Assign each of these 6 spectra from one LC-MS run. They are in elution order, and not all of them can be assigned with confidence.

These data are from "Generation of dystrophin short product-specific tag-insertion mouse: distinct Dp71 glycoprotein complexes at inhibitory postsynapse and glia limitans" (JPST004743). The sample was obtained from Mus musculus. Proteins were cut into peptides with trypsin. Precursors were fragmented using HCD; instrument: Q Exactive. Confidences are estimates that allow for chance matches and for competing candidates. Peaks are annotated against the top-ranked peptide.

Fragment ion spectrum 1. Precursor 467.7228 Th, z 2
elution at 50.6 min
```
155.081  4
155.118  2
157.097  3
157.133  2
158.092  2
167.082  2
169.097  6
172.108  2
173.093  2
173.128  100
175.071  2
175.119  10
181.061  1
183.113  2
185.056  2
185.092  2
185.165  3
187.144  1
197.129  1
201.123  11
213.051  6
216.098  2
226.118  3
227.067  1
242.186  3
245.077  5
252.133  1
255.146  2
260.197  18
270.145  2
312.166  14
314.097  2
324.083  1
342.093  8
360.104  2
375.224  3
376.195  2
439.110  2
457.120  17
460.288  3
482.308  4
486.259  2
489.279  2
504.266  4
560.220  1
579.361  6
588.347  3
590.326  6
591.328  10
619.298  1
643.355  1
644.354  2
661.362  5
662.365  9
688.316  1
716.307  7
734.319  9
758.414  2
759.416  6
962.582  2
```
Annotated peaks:
| m/z | ion |
|---|---|
| 260.20 | y2 |
| 375.22 | y3 |
| 504.27 | y4 |
| 619.30 | y5 |
| 734.32 | y6 |
| 201.12 | b2 |
| 560.22 | b5 |
| 242.19 | y2-H2O |
| 486.26 | y4-H2O |
| 716.31 | y6-H2O |
| 183.11 | b2-H2O |
| 173.13 | a2 |
| 227.07 | internal-DE-H2O |
| 245.08 | internal-DE |
| 342.09 | internal-S(fo)DE-H2O |
| 360.10 | internal-S(fo)DE |
Likeliest peptide: SLS(fo)DEDLK, 90%

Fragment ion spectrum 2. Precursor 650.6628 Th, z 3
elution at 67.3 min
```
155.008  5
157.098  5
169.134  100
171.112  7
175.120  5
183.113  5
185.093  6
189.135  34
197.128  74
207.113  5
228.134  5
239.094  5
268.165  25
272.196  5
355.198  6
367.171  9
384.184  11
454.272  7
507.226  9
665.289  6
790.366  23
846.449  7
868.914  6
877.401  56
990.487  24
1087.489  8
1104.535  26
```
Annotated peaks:
| m/z | ion |
|---|---|
| 189.14 | y1 |
| 790.37 | y8 |
| 877.40 | y9 |
| 990.49 | y10 |
| 1104.54 | y11 |
| 197.13 | b2 |
| 454.27 | b5 |
| 846.45 | b9 |
| 384.18 | y3-NH3 |
| 1087.49 | y11-NH3 |
| 868.91 | y18-NH3^2 |
| 169.13 | a2 |
| 157.10 | internal-SP-CO |
| 171.11 | internal-VA |
| 185.09 | internal-SP |
| 228.13 | internal-NI |
| 268.17 | internal-PVA |
| 355.20 | internal-PVAS |
Likeliest peptide: VPVASPSAHNISSSSGAPDR(me), 25% or VPVASPSAHNISSSSGAPD(me)R, 10%
The site of the modification is ambiguous.

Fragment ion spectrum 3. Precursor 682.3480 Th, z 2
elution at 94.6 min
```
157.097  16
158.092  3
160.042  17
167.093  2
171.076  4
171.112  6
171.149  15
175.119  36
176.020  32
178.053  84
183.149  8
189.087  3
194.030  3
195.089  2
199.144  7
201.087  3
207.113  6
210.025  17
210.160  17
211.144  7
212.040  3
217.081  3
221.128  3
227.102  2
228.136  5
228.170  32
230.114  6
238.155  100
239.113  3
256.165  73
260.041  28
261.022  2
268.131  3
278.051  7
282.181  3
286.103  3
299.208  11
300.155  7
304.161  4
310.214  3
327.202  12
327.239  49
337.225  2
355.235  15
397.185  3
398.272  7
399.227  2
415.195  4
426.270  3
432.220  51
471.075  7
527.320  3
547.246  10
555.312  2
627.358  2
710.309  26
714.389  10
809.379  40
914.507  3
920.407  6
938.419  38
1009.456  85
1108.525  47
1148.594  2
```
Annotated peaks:
| m/z | ion |
|---|---|
| 175.12 | y1 |
| 304.16 | y2 |
| 432.22 | y3 |
| 547.25 | y4 |
| 710.31 | y5 |
| 809.38 | y6 |
| 938.42 | y7 |
| 1009.46 | y8 |
| 1108.53 | y9 |
| 157.10 | b1 |
| 256.17 | b2 |
| 355.24 | b3 |
| 426.27 | b4 |
| 555.31 | b5 |
| 158.09 | y1-NH3 |
| 415.20 | y3-NH3 |
| 920.41 | y7-H2O |
| 238.16 | b2-H2O |
| 337.23 | b3-H2O |
| 228.17 | a2 |
| 327.24 | a3 |
| 398.27 | a4 |
| 527.32 | a5 |
| 171.11 | internal-VA |
| 171.15 | internal-VV-CO |
| 199.14 | internal-VV |
| 201.09 | internal-AE |
| 300.16 | internal-VAE |
Likeliest peptide: (fo)-KVVAEVYDQER, 70% or K(fo)VVAEVYDQER, 20%
The site of the modification is ambiguous.

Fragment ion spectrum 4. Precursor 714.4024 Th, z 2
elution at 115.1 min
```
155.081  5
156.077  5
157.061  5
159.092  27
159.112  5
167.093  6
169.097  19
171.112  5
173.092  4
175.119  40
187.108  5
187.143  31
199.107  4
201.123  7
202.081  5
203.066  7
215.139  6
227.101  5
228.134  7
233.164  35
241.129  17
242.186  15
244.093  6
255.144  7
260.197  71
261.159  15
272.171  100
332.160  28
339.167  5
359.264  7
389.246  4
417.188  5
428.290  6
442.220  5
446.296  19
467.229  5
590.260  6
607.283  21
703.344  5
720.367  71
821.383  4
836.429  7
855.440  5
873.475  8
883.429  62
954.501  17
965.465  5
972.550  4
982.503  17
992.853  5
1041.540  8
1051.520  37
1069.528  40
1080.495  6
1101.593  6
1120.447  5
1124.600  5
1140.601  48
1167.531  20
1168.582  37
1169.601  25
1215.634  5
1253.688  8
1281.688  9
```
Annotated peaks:
| m/z | ion |
|---|---|
| 260.20 | y2 |
| 359.26 | y3 |
| 446.30 | y4 |
| 607.28 | b4 |
| 720.37 | b5 |
| 883.43 | b6 |
| 442.22 | b6^2 |
| 982.50 | b7 |
| 1069.53 | b8 |
| 1281.69 | b10 |
| 242.19 | y2-H2O |
| 428.29 | y4-H2O |
| 241.13 | b2-NH3 |
| 590.26 | b4-NH3 |
| 703.34 | b5-NH3 |
| 965.47 | b7-NH3 |
| 1051.52 | b8-H2O |
| 855.44 | a6 |
| 954.50 | a7 |
| 1041.54 | a8 |
| 1253.69 | a10 |
| 159.11 | internal-VS-CO |
| 169.10 | internal-VS-H2O |
| 187.11 | internal-VS |
Likeliest peptide: TRYE(cam)IYVSVLK, 60%

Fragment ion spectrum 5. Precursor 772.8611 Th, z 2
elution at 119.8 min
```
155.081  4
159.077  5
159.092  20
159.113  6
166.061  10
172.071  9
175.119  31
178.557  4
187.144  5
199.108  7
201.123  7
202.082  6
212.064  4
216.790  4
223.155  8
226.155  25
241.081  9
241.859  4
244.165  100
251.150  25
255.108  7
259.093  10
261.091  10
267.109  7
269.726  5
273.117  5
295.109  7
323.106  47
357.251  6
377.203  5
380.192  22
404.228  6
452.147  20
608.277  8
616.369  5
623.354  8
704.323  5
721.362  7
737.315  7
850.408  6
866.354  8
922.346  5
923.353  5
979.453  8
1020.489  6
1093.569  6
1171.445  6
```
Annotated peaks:
| m/z | ion |
|---|---|
| 244.17 | y2 |
| 357.25 | y3 |
| 623.35 | y5 |
| 1093.57 | y9 |
| 323.11 | b2 |
| 452.15 | b3 |
| 922.35 | b7 |
| 226.16 | y2-H2O |
| 1171.45 | b9-NH3 |
| 295.11 | a2 |
| 380.19 | internal-LEH |
| 923.35 | b7 isotope |
Likeliest peptide: (fo)-YMEENNLEHIPK, 40%

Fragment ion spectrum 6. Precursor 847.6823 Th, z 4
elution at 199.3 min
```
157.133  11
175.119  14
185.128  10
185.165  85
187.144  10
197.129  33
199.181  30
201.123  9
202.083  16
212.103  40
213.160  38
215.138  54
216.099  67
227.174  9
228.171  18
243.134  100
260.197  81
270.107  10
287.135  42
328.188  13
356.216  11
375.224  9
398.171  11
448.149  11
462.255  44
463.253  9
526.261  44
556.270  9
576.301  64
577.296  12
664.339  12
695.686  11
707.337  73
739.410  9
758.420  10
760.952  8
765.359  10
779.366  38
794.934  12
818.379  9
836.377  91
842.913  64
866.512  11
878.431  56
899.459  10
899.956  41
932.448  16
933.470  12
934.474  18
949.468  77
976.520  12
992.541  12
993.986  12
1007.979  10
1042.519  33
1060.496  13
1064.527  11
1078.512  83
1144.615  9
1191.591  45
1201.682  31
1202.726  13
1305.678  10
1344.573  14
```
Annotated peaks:
| m/z | ion |
|---|---|
| 260.20 | y2 |
| 375.22 | y3 |
| 462.26 | y4 |
| 576.30 | y5 |
| 707.34 | y6 |
| 836.38 | y7 |
| 949.47 | y8 |
| 1078.51 | y9 |
| 1191.59 | y10 |
| 213.16 | b2 |
| 866.51 | b8 |
| 842.91 | b15^2 |
| 899.46 | b16^2 |
| 1042.52 | b19^2 |
| 818.38 | y7-H2O |
| 932.45 | y8-NH3 |
| 1060.50 | y9-H2O |
| 185.17 | a2 |
| 157.13 | internal-AL-CO |
| 185.13 | internal-AL |
| 199.18 | internal-LL-CO |
| 201.12 | internal-IS |
| 202.08 | internal-NS |
| 212.10 | internal-PN |
| 215.14 | internal-LE-CO |
| 216.10 | internal-SQ |
| 227.17 | internal-LL |
| 228.17 | internal-VK |
| 243.13 | internal-LE |
| 270.11 | internal-PD(cam) |
| 287.14 | internal-SQA |
| 356.22 | internal-LLE |
| 448.15 | internal-MNSD |
| 526.26 | internal-PNGEK |
Likeliest peptide: IVKPNGEKPD(cam)EFESGISQALLELEMNSDLK, 15% or IVKPNGEKPDE(cam)FESGISQALLELEMNSDLK, 5% or IVKPNGEKPDEFE(cam)SGISQALLELEMNSDLK, 5%
The site of the modification is ambiguous.